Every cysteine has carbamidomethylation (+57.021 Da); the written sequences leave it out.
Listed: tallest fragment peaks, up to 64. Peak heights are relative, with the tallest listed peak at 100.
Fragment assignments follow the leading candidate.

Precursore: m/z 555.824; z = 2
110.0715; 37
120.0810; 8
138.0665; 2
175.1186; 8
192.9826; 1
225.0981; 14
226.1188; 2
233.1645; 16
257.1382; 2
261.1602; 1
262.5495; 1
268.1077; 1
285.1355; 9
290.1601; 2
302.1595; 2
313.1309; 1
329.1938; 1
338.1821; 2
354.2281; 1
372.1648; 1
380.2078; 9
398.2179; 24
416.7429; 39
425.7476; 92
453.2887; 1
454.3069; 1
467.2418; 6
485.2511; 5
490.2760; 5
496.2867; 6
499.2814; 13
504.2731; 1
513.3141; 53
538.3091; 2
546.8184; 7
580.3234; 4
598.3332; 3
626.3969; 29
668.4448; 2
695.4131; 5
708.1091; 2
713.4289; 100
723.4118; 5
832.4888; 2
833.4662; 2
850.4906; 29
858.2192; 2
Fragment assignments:
713.43,y6
425.75,y7^2
513.31,y4
416.74,y7-H2O^2
110.07,Imm-H
626.40,y5
850.49,y7
398.22,b3
233.16,a2
225.10,internal HS
499.28,y8^2
285.14,internal FH
380.21,b3-H2O
120.08,Imm-F
175.12,y1
546.82,p-H2O^2
496.29,y4-NH3
467.24,b4-H2O
695.41,y6-H2O
485.25,b4
490.28,y8-H2O^2
580.32,b5-H2O
598.33,b5
338.18,internal HSL
226.12,internal PQ
833.47,y7-NH3
257.14,internal FH-CO
261.16,b2
372.16,internal FHS
Putative peptide: LFHSLPQLR
Match confidence: confident
Alternative assignments: none in contention
Formula: C52H83N15O12
Calculated mass: 1109.6346 Da
Backbone bonds with an ion: 6 of 8
Source protein: Leucine-rich repeat and transmembrane domain-containing protein 1 (LRTM1, Q9HBL6)
Position in protein: 117-125
Protein's organism: Homo sapiens

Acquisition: Species: Homo sapiens. The digest was prepared with trypsin. How were the ions fragmented? By HCD.